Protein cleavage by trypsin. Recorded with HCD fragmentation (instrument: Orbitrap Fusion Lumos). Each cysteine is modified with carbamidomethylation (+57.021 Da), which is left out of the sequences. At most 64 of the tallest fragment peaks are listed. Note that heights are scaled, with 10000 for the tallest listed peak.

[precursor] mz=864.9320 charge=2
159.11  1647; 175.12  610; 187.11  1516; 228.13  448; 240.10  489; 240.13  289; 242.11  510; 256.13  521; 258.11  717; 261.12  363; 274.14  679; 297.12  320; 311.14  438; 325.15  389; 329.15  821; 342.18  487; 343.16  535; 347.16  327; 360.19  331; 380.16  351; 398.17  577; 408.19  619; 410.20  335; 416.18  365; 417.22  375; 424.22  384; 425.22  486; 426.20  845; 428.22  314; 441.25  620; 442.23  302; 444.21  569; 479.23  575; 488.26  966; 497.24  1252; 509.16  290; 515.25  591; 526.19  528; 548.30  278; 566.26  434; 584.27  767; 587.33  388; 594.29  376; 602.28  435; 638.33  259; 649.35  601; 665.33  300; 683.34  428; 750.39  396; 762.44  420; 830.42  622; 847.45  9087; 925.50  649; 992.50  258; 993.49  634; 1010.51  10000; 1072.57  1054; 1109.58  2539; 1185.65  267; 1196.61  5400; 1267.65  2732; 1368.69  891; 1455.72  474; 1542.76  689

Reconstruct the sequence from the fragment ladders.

Precursor (2+) at m/z 864.9320: neutral mass 1727.849 Da.

y series, C-terminal residue first, counted from water plus a proton (19.018):
y1 175.12: +156.10 = R
y 417.22: +242.10 = a mass that would fit N + Q
y 488.26: +71.04 = A
y 587.33: +99.07 = V
y 750.39: +163.06 = Y
y 847.45: +97.06 = P
y 1010.51: +163.06 = Y
y 1109.58: +99.07 = V
y 1196.61: +87.03 = S
y 1267.65: +71.04 = A
y 1368.69: +101.04 = T
y 1455.72: +87.03 = S
y 1542.76: +87.04 = S
Gap from the last y ion to MH+: 186.10 = a mass that would fit W, or S + V

The b ions, taken from the N-terminus, build up from a proton (1.007):
b2 187.11: +186.10 = a mass that would fit S + V
b3 274.14: +87.03 = S

Partial sequence: (186.10 Da)SSTASVYPYVA(242.10 Da)R.

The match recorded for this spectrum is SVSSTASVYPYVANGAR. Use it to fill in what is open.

The gap of 186.10 is SV, calculated 186.100.
The gap of 242.10 is NGA, calculated 242.102.
Its calculated mass is 1727.848 Da, and the precursor gives 1727.849.

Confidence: confident, 99%
Fragment assignments:
  159.11 a2
  175.12 y1
  187.11 b2
  256.13 b3-H2O
  261.12 internal YP
  274.14 b3
  342.18 internal VANG
  343.16 b4-H2O
  347.16 internal SSTA
  360.19 internal VYP
  417.22 y4
  424.22 y8²⁺
  444.21 b5-H2O
  488.26 y5
  515.25 b6-H2O
  587.33 y6
  602.28 b7-H2O
  750.39 y7
  830.42 y8-NH3
  847.45 y8
  993.49 y9-NH3
  1010.51 y9
  1109.58 y10
  1196.61 y11
  1267.65 y12
  1368.69 y13
  1455.72 y14
  1542.76 y15